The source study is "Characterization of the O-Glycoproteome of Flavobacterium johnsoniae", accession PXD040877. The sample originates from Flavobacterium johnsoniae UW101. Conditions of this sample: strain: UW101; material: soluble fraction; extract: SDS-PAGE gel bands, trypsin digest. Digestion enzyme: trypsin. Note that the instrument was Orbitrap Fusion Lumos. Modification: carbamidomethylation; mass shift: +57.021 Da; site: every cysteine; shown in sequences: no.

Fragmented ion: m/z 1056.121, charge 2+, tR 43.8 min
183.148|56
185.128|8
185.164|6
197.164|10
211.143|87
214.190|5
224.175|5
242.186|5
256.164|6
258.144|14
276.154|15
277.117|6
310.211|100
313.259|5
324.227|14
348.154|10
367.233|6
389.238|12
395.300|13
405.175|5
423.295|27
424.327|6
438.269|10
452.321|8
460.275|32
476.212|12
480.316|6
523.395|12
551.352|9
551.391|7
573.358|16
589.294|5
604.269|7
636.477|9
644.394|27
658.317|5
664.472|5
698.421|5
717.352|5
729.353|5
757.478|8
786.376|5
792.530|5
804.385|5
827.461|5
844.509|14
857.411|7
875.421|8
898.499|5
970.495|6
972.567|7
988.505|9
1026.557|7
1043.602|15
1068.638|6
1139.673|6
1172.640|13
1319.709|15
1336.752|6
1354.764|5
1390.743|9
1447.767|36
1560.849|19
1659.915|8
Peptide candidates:
  KLPIVIGAFEAQSIAIALEK: 99%
Share of listed intensity explained: 65%; Bond coverage: 16 of 19; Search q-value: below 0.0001; Source protein: BFN domain-containing protein (Fjoh_1472, A5FJV9)
Annotation:
276.154: y2 +EK
389.238: y3 +L
460.275: y4 +A
573.358: y5 +I
644.394: y6 +A
757.478: y7 +I
844.509: y8 +S
972.567: y9 +Q
1043.602: y10 +A
1172.640: y11 +E
1319.709: y12 +F
1390.743: y13 +A
1447.767: y14 +G
1560.849: y15 +I
1659.915: y16 +V
242.186: b2 +KL
452.321: b4 +PI
551.391: b5 +V
664.472: b6 +I
792.530: b8 +GA
1068.638: b10 +FE
1139.673: b11 +A
1354.764: b13 +QS
258.144: y2-18
224.175: b2-18
1336.752: b13-18
214.190: a2
424.327: a4
523.395: a5
636.477: a6
256.164: internal AIA
310.211: internal PIV
324.227: internal LPI
348.154: internal AFE
405.175: internal GAFE
423.295: internal LPIV
476.212: internal FEAQ
480.316: internal PIVIG
551.352: internal PIVIGA